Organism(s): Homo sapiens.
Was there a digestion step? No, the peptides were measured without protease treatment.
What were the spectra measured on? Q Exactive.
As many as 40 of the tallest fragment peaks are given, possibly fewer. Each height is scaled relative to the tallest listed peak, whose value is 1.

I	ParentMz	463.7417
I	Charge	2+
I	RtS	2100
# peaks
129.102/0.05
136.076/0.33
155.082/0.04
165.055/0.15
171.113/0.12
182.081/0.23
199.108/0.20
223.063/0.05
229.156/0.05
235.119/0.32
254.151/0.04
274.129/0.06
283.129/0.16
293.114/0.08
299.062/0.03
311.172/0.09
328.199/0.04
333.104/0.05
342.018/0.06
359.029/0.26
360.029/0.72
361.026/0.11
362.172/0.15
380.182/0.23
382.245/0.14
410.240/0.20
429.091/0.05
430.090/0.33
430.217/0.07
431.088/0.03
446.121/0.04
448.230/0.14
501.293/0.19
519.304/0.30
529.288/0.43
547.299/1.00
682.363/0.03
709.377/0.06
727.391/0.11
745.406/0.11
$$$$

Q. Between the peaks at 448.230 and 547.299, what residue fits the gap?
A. Between the peaks lies a gap of 99.069, matching valine (V), for which the residue mass is 99.068.

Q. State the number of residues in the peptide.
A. The peptide has 9 residues.

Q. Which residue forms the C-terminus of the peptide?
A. Tyrosine, written Y.

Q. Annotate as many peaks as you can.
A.
* 182.081 = y1
* 283.129 = y2
* 380.182 = y3
* 235.119 = b2
* 448.230 = b5
* 547.299 = b6
* 745.406 = b8
* 362.172 = y3-18
* 274.129 = b3-18
* 430.217 = b5-18
* 529.288 = b6-18
* 727.391 = b8-18
* 519.304 = a6
* 155.082 = internal-PG
* 171.113 = internal-PT-28
* 199.108 = internal-PT
* 254.151 = internal-PGV
* 311.172 = internal-PGVG
* 410.240 = internal-PGVGV
* 136.076 = imm Y

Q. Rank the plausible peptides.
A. HPGVGVPTY, high

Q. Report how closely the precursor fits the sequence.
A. The calculated m/z is 463.7402, so the error is +3.3 ppm.

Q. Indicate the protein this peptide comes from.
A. Mitotic deacetylase-associated SANT domain protein (MIDEAS, Q6PJG2), residues 150 to 158.

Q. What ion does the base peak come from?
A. m/z: 547.299 | Ion: b6 | Description: the first 6 residues (HPGVGV), charge 1+

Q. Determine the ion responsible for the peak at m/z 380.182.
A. Peak at m/z 380.182, assigned y3: the last 3 residues (PTY), charge 1+.